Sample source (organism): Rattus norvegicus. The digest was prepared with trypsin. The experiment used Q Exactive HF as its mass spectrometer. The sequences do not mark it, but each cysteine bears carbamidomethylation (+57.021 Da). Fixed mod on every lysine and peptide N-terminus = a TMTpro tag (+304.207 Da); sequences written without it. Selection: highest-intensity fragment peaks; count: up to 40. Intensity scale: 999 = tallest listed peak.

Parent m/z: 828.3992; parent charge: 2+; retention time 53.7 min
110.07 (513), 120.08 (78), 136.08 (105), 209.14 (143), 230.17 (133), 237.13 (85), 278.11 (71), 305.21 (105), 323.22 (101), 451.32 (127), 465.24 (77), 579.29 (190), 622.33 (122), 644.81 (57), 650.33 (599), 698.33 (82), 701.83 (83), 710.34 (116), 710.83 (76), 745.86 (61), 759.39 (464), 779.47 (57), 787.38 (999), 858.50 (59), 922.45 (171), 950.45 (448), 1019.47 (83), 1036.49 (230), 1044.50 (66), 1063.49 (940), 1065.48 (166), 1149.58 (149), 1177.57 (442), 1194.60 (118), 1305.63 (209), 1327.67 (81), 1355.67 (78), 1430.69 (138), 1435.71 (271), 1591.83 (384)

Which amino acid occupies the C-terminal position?
F (phenylalanine).

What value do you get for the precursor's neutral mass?
1654.784 Da, i.e. (m/z − 1.00728) × 2.

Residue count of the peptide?
Its length is 11 residues.

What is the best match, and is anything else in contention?
CNAHYNLQNAF
Match probability: 0.99
Other candidates: nothing close

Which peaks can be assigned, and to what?
Imm-H = 110.07, Imm-F = 120.08, Imm-Y = 136.08, internal YN = 278.11, whole tag = 305.21, b1 = 465.24, b2 = 579.29, a3 = 622.33, b8-NH3(2+) = 644.81, b3 = 650.33, b9-NH3(2+) = 701.83, b9(2+) = 710.34, b10(2+) = 745.86, a4 = 759.39, b4 = 787.38, a5 = 922.45, b5 = 950.45, a7 = 1149.58, b7 = 1177.57, b8 = 1305.63

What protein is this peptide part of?
Spectrin beta chain, non-erythrocytic 2 (Sptbn2, Q9QWN8), residues 231 to 241.